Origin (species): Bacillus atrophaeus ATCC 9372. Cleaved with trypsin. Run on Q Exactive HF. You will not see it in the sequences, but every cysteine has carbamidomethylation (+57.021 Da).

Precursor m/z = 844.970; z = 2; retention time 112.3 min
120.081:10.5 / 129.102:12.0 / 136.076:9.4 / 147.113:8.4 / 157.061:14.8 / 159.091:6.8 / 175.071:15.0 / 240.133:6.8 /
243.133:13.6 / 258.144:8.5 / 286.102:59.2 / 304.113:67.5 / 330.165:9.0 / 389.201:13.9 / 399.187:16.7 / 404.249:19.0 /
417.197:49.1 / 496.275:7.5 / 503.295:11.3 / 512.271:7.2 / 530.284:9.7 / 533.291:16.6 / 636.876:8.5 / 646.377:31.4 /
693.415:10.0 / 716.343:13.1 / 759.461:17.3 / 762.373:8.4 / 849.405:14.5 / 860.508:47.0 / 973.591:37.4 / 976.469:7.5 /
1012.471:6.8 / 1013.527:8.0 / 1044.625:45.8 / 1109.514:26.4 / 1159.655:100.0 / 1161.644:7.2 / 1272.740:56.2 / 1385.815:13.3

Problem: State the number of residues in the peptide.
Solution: 15 residues in total.

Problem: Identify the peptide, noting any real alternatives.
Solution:
1. SSELLDALTILEKEK (confidence 99%)

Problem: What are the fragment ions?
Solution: 129.102 is y1-H2O | 147.113 is y1 | 157.061 is b2-H2O | 175.071 is b2 | 243.133 is internal EL | 258.144 is y2-H2O | 286.102 is b3-H2O | 304.113 is b3 | 330.165 is internal SEL | 389.201 is a4 | 399.187 is b4-H2O | 404.249 is y3 | 417.197 is b4 | 512.271 is b5-H2O | 530.284 is b5 | 533.291 is y4 | 636.876 is y11 2+ | 646.377 is y5 | 693.415 is y12 2+ | 716.343 is b7 | 759.461 is y6 | 860.508 is y7 | 973.591 is y8 | 1044.625 is y9 | 1159.655 is y10 | 1272.740 is y11 | 1385.815 is y12

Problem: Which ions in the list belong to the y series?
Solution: y1, y3, y4, y5, y6, y7, y8, y9, y10, y11 and y12.